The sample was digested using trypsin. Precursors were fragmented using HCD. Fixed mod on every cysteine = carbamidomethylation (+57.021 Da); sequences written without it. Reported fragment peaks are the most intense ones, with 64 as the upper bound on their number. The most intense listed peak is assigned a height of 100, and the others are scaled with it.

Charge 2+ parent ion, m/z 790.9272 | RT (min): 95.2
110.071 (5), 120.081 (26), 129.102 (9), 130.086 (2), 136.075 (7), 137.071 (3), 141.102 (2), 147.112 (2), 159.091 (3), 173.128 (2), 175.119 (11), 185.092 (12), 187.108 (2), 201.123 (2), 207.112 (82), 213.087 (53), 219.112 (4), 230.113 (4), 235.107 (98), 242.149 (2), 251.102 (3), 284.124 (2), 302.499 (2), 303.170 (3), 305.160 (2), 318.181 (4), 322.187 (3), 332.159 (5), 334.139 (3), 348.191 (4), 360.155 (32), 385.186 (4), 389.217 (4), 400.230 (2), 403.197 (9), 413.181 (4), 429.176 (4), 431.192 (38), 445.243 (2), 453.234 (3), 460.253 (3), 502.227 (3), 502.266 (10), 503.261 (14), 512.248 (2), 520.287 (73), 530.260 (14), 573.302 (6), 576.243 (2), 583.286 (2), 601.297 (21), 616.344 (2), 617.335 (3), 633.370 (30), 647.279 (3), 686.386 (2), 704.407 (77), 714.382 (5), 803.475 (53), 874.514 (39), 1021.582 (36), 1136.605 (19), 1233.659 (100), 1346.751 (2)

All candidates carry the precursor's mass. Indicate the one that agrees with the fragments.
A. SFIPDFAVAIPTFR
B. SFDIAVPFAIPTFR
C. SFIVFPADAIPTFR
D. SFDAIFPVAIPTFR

A: SFIPDFAVAIPTFR. Matched b and y ions stand at 15 for A, 7 for B, 10 for C and 8 for D.

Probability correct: 0.99
Annotated peaks: 175.119 [y1], 322.187 [y2], 520.287 [y4], 633.370 [y5], 704.407 [y6], 803.475 [y7], 874.514 [y8], 1021.582 [y9], 1136.605 [y10], 1233.659 [y11], 617.335 [y11 2+], 1346.751 [y12], 235.107 [b2], 348.191 [b3], 445.243 [b4], 305.160 [y2-NH3], 503.261 [y4-NH3], 616.344 [y5-NH3], 207.112 [a2], 185.092 [internal-PD-CO], 213.087 [internal-PD], 219.112 [internal-FA], 242.149 [internal-AVA], 318.181 [internal-FAV], 334.139 [internal-DFA], 360.155 [internal-PDF], 389.217 [internal-FAVA], 431.192 [internal-PDFA], 530.260 [internal-PDFAV], 601.297 [internal-PDFAVA], 120.081 [imm(F)]